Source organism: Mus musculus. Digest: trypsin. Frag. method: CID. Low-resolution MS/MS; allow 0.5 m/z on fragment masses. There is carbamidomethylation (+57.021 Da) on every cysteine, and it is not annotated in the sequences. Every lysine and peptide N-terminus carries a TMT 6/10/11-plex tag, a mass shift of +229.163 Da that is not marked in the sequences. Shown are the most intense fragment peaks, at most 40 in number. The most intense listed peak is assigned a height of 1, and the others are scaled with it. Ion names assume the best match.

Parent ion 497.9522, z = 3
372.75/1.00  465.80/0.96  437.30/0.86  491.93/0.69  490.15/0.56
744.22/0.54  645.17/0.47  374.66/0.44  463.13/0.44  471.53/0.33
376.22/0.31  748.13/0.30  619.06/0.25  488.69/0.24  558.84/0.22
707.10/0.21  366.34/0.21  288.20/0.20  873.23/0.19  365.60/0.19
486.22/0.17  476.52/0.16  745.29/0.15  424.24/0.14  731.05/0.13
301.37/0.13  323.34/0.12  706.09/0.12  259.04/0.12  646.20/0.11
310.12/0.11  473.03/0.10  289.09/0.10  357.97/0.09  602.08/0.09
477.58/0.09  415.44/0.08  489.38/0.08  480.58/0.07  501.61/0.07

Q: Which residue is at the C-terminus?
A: K = lysine.

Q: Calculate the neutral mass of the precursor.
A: 1490.835 Da = 3 × (m/z − 1.00728).

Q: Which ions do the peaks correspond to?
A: 376.22 y1 | 490.15 y2 | 619.06 y3 | 310.12 y3++ | 748.13 y4 | 374.66 y4++ | 424.24 y5++ | 645.17 b4 | 323.34 b4++ | 744.22 b5 | 372.75 b5++ | 873.23 b6 | 437.30 b6++ | 501.61 b7++ | 558.84 b8++ | 357.97 y1-H2O | 602.08 y3-NH3 | 365.60 y4-H2O++ | 491.93 p-H2O+++ | 646.20 b4 13C | 745.29 b5 13C

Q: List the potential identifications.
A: TTNVVEENK
Confidence: 0.99

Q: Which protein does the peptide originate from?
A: High mobility group nucleosome-binding domain-containing protein 5 (Hmgn5, Q9JL35), residues 45 to 53.

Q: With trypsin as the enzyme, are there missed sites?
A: Count: 0.

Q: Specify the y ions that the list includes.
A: y1, y2, y3, y4 and y5.

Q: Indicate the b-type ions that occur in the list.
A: b4, b5, b6, b7 and b8.